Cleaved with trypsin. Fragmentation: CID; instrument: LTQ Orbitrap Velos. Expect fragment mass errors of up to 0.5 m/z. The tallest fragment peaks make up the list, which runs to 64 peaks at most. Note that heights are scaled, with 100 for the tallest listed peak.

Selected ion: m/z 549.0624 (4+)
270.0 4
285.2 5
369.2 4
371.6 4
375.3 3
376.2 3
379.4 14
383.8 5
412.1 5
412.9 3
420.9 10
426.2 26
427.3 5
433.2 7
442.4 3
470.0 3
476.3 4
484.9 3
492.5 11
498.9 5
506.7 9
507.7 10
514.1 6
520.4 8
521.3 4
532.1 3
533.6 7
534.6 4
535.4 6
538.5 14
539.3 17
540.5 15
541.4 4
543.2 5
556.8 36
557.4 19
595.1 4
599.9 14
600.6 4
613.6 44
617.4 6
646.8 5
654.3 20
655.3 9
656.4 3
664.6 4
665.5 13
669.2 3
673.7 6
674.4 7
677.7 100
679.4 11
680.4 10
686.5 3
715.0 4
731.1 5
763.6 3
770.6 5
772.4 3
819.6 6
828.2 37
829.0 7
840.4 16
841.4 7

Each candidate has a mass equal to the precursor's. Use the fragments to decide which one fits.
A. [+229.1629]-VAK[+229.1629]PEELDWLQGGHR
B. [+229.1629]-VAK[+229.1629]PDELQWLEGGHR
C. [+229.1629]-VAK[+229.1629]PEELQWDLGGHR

[+229.1629]-VAK[+229.1629]PEELQWDLGGHR, option C. For the b and y ions, the match counts are 12 for A, 9 for B and 17 for C.

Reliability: very strong
Fragment annotation: 369.2 y3, 379.4 b3^2, 420.9 y7^2, 426.2 y4, 427.3 y4 iso1, 492.5 b5^2, 539.3 y5, 556.8 b6^2, 613.6 b7^2, 654.3 y6, 655.3 y6 iso1, 677.7 b8^2, 828.2 b10^2, 840.4 y7, 841.4 y7 iso1